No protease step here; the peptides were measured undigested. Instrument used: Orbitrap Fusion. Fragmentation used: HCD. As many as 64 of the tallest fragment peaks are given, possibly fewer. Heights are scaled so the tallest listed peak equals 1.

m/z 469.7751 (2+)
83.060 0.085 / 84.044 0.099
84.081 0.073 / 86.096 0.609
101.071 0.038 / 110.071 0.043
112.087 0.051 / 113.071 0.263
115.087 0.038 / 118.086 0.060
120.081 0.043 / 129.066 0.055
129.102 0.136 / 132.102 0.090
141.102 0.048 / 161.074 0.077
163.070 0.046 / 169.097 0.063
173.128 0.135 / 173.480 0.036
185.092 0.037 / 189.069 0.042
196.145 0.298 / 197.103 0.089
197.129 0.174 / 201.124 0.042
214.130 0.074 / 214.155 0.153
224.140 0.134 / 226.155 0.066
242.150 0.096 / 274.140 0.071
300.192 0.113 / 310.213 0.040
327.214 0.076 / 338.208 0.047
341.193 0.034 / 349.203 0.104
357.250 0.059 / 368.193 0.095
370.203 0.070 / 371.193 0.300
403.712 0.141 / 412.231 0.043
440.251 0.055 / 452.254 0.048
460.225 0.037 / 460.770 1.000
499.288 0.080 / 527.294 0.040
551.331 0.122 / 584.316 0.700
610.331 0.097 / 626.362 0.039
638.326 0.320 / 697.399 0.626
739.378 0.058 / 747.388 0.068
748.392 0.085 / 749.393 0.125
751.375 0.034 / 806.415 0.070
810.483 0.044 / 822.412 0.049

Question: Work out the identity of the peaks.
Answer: y3+ +PSA at 274.140 | y4+ +P at 371.193 | y5+ +R at 527.294 | y6+ +G at 584.316 | y7+ +I at 697.399 | y7++ at 349.203 | y8+ +L at 810.483 | b2+ +QL at 242.150 | b2-H2O+ at 224.140 | b3-NH3+ at 338.208 | b5-NH3+ at 551.331 | a1+ at 101.071 | a2+ at 214.155 | precursor-H2O++ at 460.770 | int PS at 185.092 | int GR at 214.130 | int IGR at 327.214 | imm Q-NH3 at 84.044 | imm L/I at 86.096 | imm R-NH3 at 112.087

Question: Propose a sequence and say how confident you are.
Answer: QLIGRPPSA
Posterior probability: 99%

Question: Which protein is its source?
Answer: Zinc finger homeobox protein 4 (ZFHX4, Q86UP3), residues 2412 to 2420.

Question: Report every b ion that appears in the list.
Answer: b2.

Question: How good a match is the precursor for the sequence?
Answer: With a calculated m/z of 469.7745, the error comes to +1.2 ppm.